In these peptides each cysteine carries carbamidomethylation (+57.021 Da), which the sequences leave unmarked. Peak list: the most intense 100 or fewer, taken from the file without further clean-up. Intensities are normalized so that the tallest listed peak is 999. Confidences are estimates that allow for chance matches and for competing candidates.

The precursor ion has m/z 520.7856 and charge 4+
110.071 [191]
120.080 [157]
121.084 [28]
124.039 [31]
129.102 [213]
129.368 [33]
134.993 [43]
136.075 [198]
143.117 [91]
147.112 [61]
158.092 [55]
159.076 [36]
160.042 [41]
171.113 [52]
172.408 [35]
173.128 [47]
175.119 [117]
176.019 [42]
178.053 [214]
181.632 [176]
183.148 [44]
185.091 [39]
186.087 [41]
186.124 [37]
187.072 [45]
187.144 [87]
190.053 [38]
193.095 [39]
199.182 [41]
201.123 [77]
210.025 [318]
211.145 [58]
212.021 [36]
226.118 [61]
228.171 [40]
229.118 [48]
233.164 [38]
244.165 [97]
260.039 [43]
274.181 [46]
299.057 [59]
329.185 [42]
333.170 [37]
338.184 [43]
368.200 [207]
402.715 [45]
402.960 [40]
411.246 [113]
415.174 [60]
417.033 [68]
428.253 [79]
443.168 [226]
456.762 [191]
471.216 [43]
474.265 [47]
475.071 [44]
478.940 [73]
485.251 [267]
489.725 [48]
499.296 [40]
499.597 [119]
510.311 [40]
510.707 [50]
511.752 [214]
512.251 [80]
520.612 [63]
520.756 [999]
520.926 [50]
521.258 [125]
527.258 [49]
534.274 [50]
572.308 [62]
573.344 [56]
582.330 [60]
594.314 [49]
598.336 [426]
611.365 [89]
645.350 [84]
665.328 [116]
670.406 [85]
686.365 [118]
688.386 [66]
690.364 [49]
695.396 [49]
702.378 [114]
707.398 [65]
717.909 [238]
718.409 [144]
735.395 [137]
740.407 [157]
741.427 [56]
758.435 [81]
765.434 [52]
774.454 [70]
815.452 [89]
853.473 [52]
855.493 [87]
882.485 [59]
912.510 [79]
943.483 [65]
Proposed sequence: LGM(+15.99)SQIPQKDLLETVHVR, 99%
Modifications: oxidation on M3
Molecular formula: C90H154N26O28S
Theoretical neutral mass: 2079.1147 Da
Mass error: -0.7 ppm
Bond coverage: 8 of 17
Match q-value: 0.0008
Source protein: Utrophin (Utrn, E9Q6R7)
Position in protein: 642-659
Species: Mus musculus
Measured neutral mass: 2079.113 Da
Residues the ladder does not order: L1-G2, M3-Q5, P7-L12, H16-V17
Peaks accounted for: 717.909 [y12^2], 110.071 [H immonium], 740.407 [y6], 718.409 [y12^2+i], 735.395 [b13^2], 175.119 [y1], 411.246 [y3], 143.117 [a2], 611.365 [y5], 478.940 [y12^3], 774.454 [y13^2], 158.092 [y1-NH3], 765.434 [y13-H2O^2], 171.113 [b2], 510.311 [y4]

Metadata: The material is from Mus musculus. The sample: material: keratinocytes; genotype: Cre-inducible TurboID-MAP3K1 transgenic. enzyme=trypsin. Precursors were fragmented using HCD; instrument: Orbitrap Eclipse.